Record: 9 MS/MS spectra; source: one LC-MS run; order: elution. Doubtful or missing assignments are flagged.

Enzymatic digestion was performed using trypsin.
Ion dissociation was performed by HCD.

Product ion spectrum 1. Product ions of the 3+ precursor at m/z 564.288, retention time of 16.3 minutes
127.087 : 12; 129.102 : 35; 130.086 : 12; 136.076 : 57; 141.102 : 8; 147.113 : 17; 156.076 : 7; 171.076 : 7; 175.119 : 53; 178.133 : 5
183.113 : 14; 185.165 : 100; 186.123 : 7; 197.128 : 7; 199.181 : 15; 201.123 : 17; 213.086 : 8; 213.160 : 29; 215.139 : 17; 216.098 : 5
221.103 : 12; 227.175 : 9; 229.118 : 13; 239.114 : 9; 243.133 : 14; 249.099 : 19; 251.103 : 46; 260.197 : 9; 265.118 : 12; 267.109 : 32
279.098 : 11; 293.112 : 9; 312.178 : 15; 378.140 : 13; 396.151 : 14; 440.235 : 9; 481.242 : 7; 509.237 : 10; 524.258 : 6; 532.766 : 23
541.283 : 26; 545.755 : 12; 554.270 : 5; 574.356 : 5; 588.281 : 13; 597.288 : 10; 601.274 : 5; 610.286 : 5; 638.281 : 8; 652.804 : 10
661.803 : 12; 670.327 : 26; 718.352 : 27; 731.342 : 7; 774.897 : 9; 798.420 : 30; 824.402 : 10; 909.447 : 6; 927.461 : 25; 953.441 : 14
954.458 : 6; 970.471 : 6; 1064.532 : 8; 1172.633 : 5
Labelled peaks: {"y1 +R": 175.119, "y2 +H": 312.178, "y3 +Q": 440.235, "y4 +T": 541.283, "y5 +E": 670.327, "y6 +K": 798.420, "y7 +D[+57.0215]": 970.471, "y8²⁺ +H": 554.270, "b2 +VL": 213.160, "y4-NH3": 524.258, "y7-NH3": 953.441, "y8-NH3²⁺": 545.755, "y11-NH3²⁺": 731.342, "a2": 185.165, "int(EEH-H2O)": 378.140, "int(EEH)": 396.151, "int(LEEH)": 509.237}
Candidates, best first:
1. VLLEEHD[+57.0215]KETQHR, probability 0.60
2. VLLEEHDK[+57.0215]ETQHR, probability 0.10
3. other, probability 0.30

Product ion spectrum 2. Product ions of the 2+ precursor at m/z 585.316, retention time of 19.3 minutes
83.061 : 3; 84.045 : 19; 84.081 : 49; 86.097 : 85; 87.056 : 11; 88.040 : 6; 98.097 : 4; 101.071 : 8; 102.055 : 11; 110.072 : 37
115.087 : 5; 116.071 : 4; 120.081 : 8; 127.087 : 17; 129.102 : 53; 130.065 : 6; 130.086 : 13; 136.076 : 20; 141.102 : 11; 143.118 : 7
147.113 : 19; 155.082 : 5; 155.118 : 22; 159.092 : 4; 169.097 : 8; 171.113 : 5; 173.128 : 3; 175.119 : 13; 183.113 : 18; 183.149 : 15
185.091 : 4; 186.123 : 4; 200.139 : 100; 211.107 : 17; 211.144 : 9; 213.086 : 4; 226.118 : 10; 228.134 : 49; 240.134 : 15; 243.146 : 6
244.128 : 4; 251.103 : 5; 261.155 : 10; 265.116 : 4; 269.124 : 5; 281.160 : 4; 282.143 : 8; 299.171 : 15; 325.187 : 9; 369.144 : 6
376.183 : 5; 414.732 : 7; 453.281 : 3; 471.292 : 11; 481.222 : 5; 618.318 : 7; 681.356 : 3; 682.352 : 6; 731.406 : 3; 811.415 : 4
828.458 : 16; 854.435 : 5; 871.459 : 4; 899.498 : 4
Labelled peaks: no assignments
Candidates, best first: unassigned

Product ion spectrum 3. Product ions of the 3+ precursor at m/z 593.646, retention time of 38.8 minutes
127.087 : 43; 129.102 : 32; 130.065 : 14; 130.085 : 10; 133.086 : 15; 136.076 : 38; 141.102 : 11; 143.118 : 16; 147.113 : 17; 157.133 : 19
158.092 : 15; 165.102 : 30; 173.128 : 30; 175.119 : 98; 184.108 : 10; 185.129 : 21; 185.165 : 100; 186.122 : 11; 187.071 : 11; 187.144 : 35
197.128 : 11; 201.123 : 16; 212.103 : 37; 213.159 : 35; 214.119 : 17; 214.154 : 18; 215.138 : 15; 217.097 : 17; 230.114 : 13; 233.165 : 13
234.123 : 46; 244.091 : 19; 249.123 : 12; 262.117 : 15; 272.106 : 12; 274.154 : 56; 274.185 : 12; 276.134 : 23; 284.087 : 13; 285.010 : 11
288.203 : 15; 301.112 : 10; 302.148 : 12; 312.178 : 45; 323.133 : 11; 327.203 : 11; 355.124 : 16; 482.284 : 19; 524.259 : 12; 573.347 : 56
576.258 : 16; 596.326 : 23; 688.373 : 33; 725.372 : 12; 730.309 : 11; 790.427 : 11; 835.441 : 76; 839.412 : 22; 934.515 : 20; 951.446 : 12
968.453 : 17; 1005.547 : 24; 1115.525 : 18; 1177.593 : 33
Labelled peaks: {"y1 +R": 175.119, "y2 +V": 274.185, "y4 +NK[+57.0215]": 573.347, "y5 +D": 688.373, "y6 +F": 835.441, "y7 +V": 934.515, "y8 +A": 1005.547, "y10 +GD": 1177.593, "b2 +IV": 213.159, "b3 +N": 327.203, "y1-NH3": 158.092, "a2": 185.165, "int(GDA)": 244.091, "int(QGD)": 301.112}
Candidates, best first:
1. IVNFQGDAVFDNK[+57.0215]VR, probability 0.75
2. other, probability 0.25

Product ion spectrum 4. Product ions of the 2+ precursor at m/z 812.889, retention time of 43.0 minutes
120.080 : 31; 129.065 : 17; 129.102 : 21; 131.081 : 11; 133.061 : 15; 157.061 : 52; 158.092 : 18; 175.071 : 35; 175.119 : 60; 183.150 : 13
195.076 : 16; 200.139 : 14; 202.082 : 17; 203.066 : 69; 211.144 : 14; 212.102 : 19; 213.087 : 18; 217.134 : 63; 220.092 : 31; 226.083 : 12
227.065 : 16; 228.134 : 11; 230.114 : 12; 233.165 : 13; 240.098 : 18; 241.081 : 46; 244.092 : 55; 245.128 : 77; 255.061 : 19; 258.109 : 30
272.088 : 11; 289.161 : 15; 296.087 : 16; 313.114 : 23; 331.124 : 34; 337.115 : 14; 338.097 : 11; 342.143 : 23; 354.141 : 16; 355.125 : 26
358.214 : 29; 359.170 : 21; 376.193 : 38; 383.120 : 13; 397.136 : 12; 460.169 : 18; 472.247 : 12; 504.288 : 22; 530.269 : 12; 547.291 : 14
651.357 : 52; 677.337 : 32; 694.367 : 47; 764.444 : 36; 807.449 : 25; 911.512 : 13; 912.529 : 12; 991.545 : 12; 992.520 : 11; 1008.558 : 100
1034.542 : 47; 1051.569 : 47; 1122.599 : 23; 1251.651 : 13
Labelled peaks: {"y1 +R": 175.119, "y2 +N": 289.161, "y3 +S": 376.193, "y4 +K[+43.0058]": 547.291, "y5 +F": 694.367, "y6 +I": 807.449, "y8 +PF": 1051.569, "b2 +SD": 203.066, "b3 +Q": 331.124, "b4 +E": 460.169, "y1-NH3": 158.092, "y3-NH3": 359.170, "y4-NH3": 530.269, "y5-NH3": 677.337, "y8-NH3": 1034.542, "b3-H2O": 313.114, "a2": 175.071, "int(PFI)": 358.214, "immonium F": 120.080}
Candidates, best first:
1. SDQENPFIFK[+43.0058]SNR, probability 0.85
2. other, probability 0.15
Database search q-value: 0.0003

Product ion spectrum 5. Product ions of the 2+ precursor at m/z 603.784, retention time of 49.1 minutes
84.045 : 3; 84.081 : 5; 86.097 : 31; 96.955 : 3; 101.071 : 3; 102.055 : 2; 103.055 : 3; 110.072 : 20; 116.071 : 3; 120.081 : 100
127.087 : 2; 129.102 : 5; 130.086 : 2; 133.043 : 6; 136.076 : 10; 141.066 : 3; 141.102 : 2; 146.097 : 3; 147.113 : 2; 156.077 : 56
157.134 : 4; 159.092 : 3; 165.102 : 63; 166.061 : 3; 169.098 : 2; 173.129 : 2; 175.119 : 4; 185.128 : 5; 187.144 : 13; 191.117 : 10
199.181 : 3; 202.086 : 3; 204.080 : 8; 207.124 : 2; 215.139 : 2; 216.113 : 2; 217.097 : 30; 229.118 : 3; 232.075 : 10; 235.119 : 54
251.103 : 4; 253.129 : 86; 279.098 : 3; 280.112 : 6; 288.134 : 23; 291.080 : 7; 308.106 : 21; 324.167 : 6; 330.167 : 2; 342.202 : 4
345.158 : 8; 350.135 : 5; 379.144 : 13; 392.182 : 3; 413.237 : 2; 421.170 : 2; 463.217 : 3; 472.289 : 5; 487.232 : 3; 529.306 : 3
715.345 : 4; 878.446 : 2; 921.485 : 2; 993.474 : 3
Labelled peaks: {"y1 +H": 156.077, "y2 +P": 253.129, "y3 +A": 324.167, "y4 +Y": 487.232, "y6 +ID": 715.345, "b2 +FC[+57.0215]": 308.106, "b3 +A": 379.144, "y2-H2O": 235.119, "a2": 280.112, "int(AP-CO)": 141.102, "int(AL-CO)": 157.134, "int(AP)": 169.098, "int(AL)": 185.128, "int(C[+57.0215]A-CO)": 204.080, "int(ID)": 229.118, "int(C[+57.0215]A)": 232.075, "int(DY-CO)": 251.103, "int(DY)": 279.098, "int(LID)": 342.202, "int(C[+57.0215]AL)": 345.158, "int(DYA)": 350.135, "int(IDY)": 392.182, "int(ALID)": 413.237, "int(IDYA)": 463.217, "immonium L/I": 86.097, "immonium H": 110.072, "immonium F": 120.081, "immonium C(cam)": 133.043, "immonium Y": 136.076}
Candidates, best first:
1. FC[+57.0215]ALIDYAPH, probability 0.99
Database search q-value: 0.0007 | Specificity: one end was not made by the enzyme

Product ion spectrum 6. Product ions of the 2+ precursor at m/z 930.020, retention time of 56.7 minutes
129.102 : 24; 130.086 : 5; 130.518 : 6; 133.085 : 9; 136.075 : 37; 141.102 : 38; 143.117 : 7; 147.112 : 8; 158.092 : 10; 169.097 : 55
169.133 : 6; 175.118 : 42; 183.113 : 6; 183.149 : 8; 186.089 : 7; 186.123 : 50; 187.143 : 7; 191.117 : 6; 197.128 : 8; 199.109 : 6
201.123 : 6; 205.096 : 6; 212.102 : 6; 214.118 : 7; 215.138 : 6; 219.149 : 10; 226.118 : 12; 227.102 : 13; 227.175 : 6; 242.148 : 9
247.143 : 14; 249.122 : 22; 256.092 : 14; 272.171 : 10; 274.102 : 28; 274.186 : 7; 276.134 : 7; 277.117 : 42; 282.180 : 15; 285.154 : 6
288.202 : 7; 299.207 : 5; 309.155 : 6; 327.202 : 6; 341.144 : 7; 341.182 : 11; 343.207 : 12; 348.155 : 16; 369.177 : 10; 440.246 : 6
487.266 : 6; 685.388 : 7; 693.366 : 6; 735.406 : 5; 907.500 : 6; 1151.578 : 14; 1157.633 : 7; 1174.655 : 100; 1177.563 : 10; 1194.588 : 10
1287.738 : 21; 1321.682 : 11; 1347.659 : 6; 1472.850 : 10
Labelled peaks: {"y1 +R": 175.118, "y6": 735.406, "y11": 1174.655, "y12 +L": 1287.738, "y13 +K[+57.0215]": 1472.850, "b3 +GDT": 274.102, "b6 +IK[+57.0215]L": 685.388, "y1-NH3": 158.092, "y11-NH3": 1157.633, "b3-H2O": 256.092, "b4-H2O": 369.177, "int(PAG)": 226.118, "int(LPA)": 282.180, "int(LVN)": 327.202, "int(PAGTI)": 440.246, "immonium Y": 136.075}
Candidates, best first:
1. GDTIK[+57.0215]LPAGTIAYLVNR, probability 0.40
2. other, probability 0.60

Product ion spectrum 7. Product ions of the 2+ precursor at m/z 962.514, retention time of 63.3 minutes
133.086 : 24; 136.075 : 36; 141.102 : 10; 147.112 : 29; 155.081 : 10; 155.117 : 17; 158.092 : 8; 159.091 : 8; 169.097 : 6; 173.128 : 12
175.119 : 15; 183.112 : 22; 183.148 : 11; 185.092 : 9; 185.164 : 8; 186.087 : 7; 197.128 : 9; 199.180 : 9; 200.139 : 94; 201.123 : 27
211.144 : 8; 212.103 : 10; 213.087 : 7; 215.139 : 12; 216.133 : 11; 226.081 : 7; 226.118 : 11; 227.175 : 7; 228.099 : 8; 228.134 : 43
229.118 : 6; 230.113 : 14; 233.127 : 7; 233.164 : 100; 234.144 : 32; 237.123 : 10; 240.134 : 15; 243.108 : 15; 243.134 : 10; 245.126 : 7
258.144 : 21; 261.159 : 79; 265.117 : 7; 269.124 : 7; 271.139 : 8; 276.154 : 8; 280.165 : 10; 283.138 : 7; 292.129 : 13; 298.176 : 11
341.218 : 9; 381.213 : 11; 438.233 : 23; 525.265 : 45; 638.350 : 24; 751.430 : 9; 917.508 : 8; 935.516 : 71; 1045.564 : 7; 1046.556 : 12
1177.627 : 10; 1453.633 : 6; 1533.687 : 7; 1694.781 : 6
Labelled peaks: {"y1 +K": 147.112, "y2 +S": 234.144, "y3 +F": 381.213, "y4 +G": 438.233, "y5 +S": 525.265, "y6 +L": 638.350, "y7 +L": 751.430, "y9 +PS": 935.516, "y11 +NQ": 1177.627, "b2 +FL": 261.159, "y2-H2O": 216.133, "y9-H2O": 917.508, "y10-H2O": 1045.564, "y10-NH3": 1046.556, "a2": 233.164, "int(LS-CO)": 173.128, "int(LS-H2O)": 183.112, "int(PS)": 185.092, "int(LL-CO)": 199.180, "int(LS)": 201.123, "int(TQ-H2O)": 212.103, "int(QP)": 226.118, "int(LL)": 227.175, "int(TQ)": 230.113, "int(LSG-H2O)": 240.134, "int(QN)": 243.108, "int(LSG)": 258.144, "int(PSL-H2O)": 280.165, "int(SGF)": 292.129, "int(PSL)": 298.176}
Candidates, best first:
1. FLLSGTQNQPSLLSGFSK, probability 0.99
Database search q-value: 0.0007 | Specificity: one end was not made by the enzyme

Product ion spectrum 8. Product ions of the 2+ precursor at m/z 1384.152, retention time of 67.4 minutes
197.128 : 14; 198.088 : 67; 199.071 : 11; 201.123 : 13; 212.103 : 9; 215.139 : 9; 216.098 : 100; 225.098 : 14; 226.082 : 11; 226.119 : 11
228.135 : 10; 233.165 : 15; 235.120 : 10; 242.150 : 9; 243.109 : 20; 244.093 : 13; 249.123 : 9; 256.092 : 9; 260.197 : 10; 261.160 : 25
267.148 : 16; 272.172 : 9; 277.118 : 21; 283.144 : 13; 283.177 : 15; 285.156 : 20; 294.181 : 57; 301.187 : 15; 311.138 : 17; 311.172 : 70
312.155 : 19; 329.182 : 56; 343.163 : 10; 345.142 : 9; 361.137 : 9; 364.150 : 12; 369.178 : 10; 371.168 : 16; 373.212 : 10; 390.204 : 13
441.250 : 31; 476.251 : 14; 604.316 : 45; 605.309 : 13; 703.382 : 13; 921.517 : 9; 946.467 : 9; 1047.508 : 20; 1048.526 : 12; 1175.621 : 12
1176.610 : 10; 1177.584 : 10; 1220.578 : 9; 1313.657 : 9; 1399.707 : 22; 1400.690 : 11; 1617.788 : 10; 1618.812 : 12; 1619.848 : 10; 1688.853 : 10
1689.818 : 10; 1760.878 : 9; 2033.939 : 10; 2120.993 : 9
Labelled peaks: no assignments
Candidates, best first: not identified

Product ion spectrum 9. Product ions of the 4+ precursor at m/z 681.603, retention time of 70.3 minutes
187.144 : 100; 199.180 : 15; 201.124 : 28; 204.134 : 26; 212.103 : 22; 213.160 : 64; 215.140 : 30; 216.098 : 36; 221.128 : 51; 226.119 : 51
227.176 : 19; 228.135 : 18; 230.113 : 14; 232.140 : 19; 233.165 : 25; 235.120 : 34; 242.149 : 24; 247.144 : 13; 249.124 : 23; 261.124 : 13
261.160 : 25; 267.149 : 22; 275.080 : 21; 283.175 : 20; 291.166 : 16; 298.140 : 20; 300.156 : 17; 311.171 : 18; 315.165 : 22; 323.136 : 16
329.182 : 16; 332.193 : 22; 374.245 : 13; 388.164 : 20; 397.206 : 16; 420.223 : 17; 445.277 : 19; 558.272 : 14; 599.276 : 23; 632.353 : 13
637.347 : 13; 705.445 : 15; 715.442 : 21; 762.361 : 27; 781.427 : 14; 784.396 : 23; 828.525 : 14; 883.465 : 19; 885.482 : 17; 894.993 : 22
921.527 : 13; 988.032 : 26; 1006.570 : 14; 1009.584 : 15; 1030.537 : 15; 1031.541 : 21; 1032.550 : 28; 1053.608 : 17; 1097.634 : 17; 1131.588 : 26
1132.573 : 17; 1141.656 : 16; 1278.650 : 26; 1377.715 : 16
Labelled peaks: {"y5": 599.276, "y6 +K[+57.0215]": 784.396, "y7 +V": 883.465, "y8 +F": 1030.537, "y9 +T": 1131.588, "y10 +F": 1278.650, "y11 +V": 1377.715, "b5": 558.272}
Candidates, best first:
1. AVC[+57.0215]NLFALEGATVVFTFVK[+57.0215]GHEEK, probability 0.25
2. AVC[+57.0215]NLFALEGATVVFTFVKGHEEK[+57.0215], probability 0.05
3. other, probability 0.70